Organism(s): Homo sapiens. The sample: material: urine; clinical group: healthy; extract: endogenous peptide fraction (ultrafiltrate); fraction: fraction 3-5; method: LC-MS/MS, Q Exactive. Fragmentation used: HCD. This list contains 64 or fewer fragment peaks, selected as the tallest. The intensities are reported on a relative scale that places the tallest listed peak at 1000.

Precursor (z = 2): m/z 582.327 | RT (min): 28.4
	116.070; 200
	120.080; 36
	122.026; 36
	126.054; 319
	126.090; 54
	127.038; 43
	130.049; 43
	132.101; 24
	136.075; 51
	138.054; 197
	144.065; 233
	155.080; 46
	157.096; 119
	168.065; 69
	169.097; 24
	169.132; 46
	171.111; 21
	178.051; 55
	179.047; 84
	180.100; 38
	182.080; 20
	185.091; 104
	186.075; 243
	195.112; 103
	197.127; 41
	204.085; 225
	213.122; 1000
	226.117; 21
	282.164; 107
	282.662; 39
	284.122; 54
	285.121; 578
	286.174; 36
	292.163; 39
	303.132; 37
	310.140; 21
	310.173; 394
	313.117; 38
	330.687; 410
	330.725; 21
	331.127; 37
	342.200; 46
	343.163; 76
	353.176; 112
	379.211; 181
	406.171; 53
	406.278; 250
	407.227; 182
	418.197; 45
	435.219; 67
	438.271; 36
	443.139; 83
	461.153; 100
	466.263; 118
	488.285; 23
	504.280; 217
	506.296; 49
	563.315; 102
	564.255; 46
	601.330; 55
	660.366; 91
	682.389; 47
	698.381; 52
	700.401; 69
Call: SPPAIPPPPPPP, weak; else PASPLPPPPPPP, weak; else PVATPPPPPPPP, very weak
Annotated peaks, taking the likeliest candidate: 213.122 = y2+, 310.173 = y3+, 504.280 = y5+, 116.070 = y1+, 407.227 = y4+, 157.096 = a2+, 466.263 = b5+, 353.176 = b4+, 185.091 = b2+, 195.112 = y2-H2O+, 563.315 = b6+, 660.366 = b7+, 601.330 = y6+, 698.381 = y7+, 292.163 = y3-H2O+, 438.271 = a5+